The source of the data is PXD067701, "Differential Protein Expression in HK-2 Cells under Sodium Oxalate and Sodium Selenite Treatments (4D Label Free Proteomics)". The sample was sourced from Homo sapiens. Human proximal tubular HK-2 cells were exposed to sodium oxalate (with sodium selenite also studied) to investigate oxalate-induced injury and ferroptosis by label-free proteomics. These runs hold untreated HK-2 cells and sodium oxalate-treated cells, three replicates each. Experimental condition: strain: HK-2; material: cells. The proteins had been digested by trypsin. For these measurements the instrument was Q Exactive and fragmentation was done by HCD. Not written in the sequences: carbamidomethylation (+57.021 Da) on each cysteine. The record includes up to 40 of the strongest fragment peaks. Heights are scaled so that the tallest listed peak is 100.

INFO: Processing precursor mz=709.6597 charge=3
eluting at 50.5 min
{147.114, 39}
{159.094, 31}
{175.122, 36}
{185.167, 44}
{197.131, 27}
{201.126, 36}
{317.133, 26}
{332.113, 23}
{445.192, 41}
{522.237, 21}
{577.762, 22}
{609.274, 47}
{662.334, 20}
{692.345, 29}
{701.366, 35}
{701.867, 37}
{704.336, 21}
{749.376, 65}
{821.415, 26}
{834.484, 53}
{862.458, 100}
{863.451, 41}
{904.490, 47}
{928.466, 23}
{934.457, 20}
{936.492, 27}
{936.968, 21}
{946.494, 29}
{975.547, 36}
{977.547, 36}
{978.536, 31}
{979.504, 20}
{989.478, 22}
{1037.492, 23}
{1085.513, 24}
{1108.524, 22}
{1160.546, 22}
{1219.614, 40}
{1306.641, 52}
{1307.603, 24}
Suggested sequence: GVCPTACICATDIVSCTNK - 90%
Molecular formula: C84H143N25O31S4; Calculated mass: 2125.9265 Da; Precursor mass error: +14.5 ppm; Share of listed intensity explained: 15%; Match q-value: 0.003; From protein: Amphoterin-induced protein 2 (AMIGO2, Q86SJ2); Residues the ladder does not order: G1-C3, P4-C9, T11-D12, I13-V14, C16-N18
Matched peaks: 147.114 -> y(1) | 522.237 -> y(4) | 609.274 -> y(5) | 821.415 -> y(7) | 1037.492 -> y(9) | 1108.524 -> y(10) | 317.133 -> b(3)